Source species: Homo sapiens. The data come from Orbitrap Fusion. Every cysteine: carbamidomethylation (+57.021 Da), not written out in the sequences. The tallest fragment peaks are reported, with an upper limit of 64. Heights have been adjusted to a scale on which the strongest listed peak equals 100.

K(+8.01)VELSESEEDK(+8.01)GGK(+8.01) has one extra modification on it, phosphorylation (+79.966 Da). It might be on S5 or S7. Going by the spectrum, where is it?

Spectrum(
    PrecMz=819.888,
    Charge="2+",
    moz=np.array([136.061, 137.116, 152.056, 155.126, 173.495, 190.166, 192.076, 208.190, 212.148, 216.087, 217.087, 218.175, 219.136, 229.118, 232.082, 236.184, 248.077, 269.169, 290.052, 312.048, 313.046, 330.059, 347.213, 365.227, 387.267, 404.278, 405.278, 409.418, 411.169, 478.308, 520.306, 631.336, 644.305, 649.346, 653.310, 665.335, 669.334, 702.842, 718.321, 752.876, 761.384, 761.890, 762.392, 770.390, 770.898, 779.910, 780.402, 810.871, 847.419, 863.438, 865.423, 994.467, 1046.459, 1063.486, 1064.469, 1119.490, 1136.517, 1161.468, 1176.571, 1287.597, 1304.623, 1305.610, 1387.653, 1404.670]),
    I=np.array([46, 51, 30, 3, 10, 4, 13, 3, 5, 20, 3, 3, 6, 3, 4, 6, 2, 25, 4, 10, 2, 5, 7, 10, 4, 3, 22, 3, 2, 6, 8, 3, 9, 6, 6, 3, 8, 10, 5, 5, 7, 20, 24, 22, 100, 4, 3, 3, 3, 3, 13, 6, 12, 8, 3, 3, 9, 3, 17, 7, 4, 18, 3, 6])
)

It is S5, and not S7, that fits y8+ at 865.423 and y9+ at 994.467. The site is S5, and the peptide is written K(+8.01)VELS(+79.97)ESEEDK(+8.01)GGK(+8.01).

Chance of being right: 99%
What each peak is: precursor-H3PO4++ 770.898 | y1-H2O+ 137.116 | y3+ 269.169 | y4+ 405.278 | y12-H3PO4+ 1305.610 | y11-H3PO4+ 1176.571 | y8+ 865.423 | b3+ 365.227 | y13-H3PO4++ 702.842 | b10-H3PO4+ 1136.517 | y10-H3PO4+ 1063.486 | y5+ 520.306 | b3-H2O+ 347.213 | y13-H3PO4+ 1404.670 | y9+ 994.467 | b2+ 236.184 | b4+ 478.308 | y6+ 649.346 | y12-H3PO4++ 653.310 | y2+ 212.148 | y4-H2O+ 387.267 | y1+ 155.126 | b2-H2O+ 218.175 | y10+ 1161.468 | a2+ 208.190 | y6-H2O+ 631.336 | y8-H2O+ 847.419 | b12-H3PO4++ 665.335 | internal VE 229.118